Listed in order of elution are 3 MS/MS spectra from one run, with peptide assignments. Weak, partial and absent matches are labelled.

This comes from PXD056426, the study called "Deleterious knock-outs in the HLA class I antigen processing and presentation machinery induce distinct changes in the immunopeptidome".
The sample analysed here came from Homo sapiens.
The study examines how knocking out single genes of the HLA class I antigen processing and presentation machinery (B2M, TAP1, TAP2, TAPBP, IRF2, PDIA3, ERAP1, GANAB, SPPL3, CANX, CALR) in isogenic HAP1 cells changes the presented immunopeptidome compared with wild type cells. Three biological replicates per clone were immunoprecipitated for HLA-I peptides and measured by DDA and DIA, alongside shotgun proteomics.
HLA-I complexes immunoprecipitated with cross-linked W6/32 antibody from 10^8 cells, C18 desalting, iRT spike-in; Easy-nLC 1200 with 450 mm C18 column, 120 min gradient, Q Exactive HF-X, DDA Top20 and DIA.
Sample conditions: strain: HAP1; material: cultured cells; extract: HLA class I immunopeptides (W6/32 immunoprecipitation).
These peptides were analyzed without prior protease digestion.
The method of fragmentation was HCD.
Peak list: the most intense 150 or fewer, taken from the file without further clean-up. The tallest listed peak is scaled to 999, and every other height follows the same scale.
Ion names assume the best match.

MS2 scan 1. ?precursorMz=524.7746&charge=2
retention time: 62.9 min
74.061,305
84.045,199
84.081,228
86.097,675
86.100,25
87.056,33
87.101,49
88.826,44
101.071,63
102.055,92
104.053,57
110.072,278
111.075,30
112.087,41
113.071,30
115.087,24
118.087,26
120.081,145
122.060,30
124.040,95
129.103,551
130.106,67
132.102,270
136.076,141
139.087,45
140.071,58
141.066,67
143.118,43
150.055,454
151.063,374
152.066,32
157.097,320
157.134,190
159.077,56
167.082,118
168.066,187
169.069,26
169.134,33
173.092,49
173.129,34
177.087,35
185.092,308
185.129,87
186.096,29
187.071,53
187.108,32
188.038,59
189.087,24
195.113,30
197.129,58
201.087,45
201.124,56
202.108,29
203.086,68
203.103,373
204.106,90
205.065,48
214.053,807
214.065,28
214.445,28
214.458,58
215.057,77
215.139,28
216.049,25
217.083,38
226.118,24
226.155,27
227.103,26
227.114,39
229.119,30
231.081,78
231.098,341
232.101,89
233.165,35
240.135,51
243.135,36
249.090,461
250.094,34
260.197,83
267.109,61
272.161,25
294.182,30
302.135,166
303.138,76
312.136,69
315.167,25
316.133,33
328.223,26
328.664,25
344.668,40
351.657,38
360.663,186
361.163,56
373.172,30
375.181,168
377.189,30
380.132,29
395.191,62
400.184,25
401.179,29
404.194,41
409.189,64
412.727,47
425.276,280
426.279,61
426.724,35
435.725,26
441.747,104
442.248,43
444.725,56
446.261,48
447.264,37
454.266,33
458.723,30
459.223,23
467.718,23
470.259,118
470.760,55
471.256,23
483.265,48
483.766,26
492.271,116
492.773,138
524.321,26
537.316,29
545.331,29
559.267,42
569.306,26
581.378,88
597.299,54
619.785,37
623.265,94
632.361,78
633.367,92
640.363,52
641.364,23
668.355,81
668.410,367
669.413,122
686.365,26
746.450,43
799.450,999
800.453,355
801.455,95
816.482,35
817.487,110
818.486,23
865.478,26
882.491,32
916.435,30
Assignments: none
Peptide matches: unknown
Neutral mass: 1047.535 Da

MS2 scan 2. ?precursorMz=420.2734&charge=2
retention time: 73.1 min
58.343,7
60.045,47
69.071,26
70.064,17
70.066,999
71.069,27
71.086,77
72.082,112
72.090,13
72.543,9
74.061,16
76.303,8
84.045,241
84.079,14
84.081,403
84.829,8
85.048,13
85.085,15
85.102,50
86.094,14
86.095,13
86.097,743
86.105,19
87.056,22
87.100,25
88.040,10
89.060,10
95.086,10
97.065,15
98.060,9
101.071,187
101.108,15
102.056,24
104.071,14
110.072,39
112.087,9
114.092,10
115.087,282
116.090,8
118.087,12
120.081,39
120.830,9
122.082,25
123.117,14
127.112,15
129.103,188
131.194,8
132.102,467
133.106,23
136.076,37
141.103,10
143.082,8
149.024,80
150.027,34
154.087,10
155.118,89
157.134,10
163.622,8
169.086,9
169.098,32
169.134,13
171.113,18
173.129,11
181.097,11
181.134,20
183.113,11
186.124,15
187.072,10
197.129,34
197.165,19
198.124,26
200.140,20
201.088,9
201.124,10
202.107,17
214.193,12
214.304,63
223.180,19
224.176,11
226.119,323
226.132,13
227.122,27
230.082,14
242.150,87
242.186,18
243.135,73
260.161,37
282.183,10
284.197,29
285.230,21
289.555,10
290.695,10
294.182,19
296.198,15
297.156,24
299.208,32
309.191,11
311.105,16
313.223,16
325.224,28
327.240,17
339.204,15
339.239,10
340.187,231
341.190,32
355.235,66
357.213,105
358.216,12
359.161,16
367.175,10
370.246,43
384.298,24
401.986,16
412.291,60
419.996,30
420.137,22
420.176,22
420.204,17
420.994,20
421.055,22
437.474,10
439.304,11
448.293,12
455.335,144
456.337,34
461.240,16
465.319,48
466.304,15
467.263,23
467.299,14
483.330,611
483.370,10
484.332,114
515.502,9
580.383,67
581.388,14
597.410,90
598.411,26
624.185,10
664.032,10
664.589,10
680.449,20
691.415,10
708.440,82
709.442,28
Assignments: P immonium 70.066; L/I immonium 86.097; b5 483.330; y1 132.102; K-NH3 immonium 84.081; internal-PQ 226.119; Q-NH3 immonium 84.045; y3-NH3 340.187; Q immonium 101.071; a5 455.335; b5 iso1 484.332; y3 357.213; y2-H2O 242.150; b7 708.440; y2-NH3 243.135; b6 580.383; internal-LGLA 355.235; b4 412.291; b5-H2O 465.319; y2 260.161; a5 iso1 456.337; b3 299.208; y3-NH3 iso1 341.190; internal-AP 169.098; internal-LGL 284.197; b7 iso1 709.442; internal-PQ iso1 227.122; P immonium iso1 71.069; internal-PQ-CO 198.124; L/I immonium iso1 87.100; internal-APQ 297.156; a4 384.298; y1 iso1 133.106; a7 680.449; b2 242.186; internal-LG 171.113; a1 101.108; b5-NH3 466.304; K-NH3 immonium iso1 85.085; y3-H2O 339.204; b6 iso1 581.388; y3 iso1 358.216; a2 214.193; b2-H2O 224.176; b6^2+ 290.695; b7-NH3 691.415; b3-NH3 282.183; internal-AP-CO 141.103; y1-H2O 114.092
Peptide matches:
* KLGLAPQI (0.45)
* KLGIAPQI (0.45)
I/L variants: identical fragment masses.
Neutral mass: 838.532 Da

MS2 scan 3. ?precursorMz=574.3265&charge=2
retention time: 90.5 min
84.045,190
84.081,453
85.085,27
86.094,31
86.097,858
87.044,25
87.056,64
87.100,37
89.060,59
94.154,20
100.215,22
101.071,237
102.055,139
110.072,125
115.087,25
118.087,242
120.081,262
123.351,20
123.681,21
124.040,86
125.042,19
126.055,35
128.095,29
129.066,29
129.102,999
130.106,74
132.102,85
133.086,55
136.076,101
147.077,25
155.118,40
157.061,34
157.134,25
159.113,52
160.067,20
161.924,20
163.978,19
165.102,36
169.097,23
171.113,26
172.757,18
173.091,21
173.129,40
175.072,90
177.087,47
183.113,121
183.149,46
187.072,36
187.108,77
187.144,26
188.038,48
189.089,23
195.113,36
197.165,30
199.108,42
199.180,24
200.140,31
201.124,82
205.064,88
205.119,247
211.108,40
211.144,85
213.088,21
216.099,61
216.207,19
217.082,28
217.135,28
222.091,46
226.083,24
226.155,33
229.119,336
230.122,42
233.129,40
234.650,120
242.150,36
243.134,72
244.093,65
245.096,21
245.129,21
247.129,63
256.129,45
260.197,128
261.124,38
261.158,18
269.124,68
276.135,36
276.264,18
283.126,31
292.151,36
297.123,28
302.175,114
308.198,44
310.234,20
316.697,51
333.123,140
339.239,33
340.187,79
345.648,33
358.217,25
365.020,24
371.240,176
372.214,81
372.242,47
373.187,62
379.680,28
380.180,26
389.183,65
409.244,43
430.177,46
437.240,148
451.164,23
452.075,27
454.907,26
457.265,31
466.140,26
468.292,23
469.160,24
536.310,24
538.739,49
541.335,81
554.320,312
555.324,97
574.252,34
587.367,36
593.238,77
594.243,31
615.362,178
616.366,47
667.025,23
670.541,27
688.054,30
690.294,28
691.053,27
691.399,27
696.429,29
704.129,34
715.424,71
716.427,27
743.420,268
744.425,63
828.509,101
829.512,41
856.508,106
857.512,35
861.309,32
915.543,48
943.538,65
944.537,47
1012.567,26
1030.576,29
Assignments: L/I immonium 86.097; b6 743.420; F immonium 120.081; y2 205.119; y1 118.087; Q immonium 101.071; Q-NH3 immonium 84.045; b5 615.362; b3 371.240; b7 856.508; a7 828.509; b6^2+ 372.214; y2-H2O 187.108; a6 715.424; b8 943.538; b6 iso1 744.425; internal-PFQ 373.187; a8 915.543; b8 iso1 944.537; b3 iso1 372.242; b5 iso1 616.366; a7 iso1 829.512; L/I immonium iso1 87.100; y3 292.151; a5 587.367; b7 iso1 857.512; b9 1030.576; a6 iso1 716.427; b9-H2O 1012.567; b4 468.292
Peptide matches:
* RTLPFQLSSV (0.85)
* anything else (0.15)
Mods: none
Matched intensity: 34%
Organism: Homo sapiens
Neutral mass: 1146.638 Da
Order not shown by the fragments: R1-L3